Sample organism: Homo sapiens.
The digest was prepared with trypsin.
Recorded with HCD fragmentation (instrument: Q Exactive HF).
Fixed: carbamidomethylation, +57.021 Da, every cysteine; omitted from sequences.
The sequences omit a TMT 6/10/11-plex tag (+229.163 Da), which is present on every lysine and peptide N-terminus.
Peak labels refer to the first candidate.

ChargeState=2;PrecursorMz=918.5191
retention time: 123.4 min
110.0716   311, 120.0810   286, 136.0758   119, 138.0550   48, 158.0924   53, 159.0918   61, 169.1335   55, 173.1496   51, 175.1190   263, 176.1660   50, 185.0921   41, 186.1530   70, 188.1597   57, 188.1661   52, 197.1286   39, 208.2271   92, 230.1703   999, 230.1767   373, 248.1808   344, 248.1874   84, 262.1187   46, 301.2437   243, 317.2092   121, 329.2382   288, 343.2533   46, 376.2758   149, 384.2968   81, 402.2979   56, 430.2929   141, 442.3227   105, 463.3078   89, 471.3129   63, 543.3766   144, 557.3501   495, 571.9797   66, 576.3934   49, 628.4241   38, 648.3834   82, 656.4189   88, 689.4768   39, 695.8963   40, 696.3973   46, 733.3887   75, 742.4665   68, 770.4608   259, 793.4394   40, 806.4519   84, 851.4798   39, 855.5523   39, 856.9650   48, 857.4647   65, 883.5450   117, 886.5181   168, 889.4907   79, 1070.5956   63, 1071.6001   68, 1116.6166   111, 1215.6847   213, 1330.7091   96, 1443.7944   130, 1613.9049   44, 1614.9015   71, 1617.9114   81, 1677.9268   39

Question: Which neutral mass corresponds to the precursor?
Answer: It is 1835.024 Da, since (m/z − 1.00728) × 2 gives that value.

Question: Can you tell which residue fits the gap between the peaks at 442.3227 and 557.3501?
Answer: Delta = 115.0274; match: aspartate (D) (residue mass 115.0269).

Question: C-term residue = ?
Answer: R, that is, arginine.

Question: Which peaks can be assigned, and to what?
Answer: 120.08 [F immonium] | 158.09 [y1-NH3+] | 175.12 [y1+] | 230.17 [cleaved tag] | 301.24 [a1+] | 329.24 [b1+] | 442.32 [b2+] | 557.35 [b3+] | 628.42 [a4+] | 648.38 [y5+] | 656.42 [b4+] | 742.47 [a5+] | 770.46 [b5+] | 806.45 [y7+] | 855.55 [a6+] | 883.55 [b6+] | 886.52 [parent-CH4SO++] | 889.49 [y8-CH4SO+] | 1116.62 [y10-CH4SO+] | 1215.68 [y11-CH4SO+] | 1330.71 [y12-CH4SO+] | 1443.79 [y13-CH4SO+]

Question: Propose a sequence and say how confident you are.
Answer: VLDVNLM[+15.9949]GTFNVIR
Certainty: 99%

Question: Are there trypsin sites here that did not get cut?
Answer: Missed sites: 0.

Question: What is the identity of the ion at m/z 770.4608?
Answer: What appears at m/z 770.4608 is b5+, namely the first 5 residues (VLDVN), charge 1+.

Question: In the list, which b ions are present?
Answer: b1, b2, b3, b4, b5 and b6.